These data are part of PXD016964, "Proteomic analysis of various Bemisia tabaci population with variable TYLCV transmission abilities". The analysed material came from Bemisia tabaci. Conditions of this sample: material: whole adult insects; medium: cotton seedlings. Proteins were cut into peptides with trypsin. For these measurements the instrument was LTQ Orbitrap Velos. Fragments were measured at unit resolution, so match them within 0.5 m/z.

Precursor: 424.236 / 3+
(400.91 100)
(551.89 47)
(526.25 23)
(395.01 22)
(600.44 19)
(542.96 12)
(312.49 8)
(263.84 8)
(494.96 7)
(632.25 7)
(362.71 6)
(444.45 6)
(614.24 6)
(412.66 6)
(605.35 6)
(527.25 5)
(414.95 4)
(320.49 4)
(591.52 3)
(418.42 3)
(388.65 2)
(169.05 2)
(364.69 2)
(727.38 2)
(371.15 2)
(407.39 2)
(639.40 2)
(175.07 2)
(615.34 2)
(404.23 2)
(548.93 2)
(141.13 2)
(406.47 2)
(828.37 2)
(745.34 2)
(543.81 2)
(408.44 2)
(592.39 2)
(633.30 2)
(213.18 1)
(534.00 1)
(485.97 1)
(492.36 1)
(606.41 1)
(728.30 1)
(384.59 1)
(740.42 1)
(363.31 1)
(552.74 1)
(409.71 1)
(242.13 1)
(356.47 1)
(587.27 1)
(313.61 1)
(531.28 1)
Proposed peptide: APNTFTITLHR (99%)
Theoretical neutral mass: 1269.6830 Da; Matched intensity: 79%; Bond coverage: 7 of 10; Taxon: Bemisia tabaci; Observed mass: 1269.686 Da; Order not shown by the fragments: F5-T6, T8-H10
Fragment matches: 175.07 is y1; 526.25 is y4; 263.84 is y4(2+); 639.40 is y5; 320.49 is y5(2+); 444.45 is y7(2+); 494.96 is y8(2+); 551.89 is y9(2+); 600.44 is y10(2+); 400.91 is y10(3+); 169.05 is b2; 632.25 is b6; 542.96 is y9-18(2+); 614.24 is b6-18; 727.38 is b7-18; 395.01 is y10-17(3+) or y10-18(3+); 418.42 is precursor-18(3+); 527.25 is y4+i; 615.34 is b6-18+i; 633.30 is b6+i; 728.30 is b7-18+i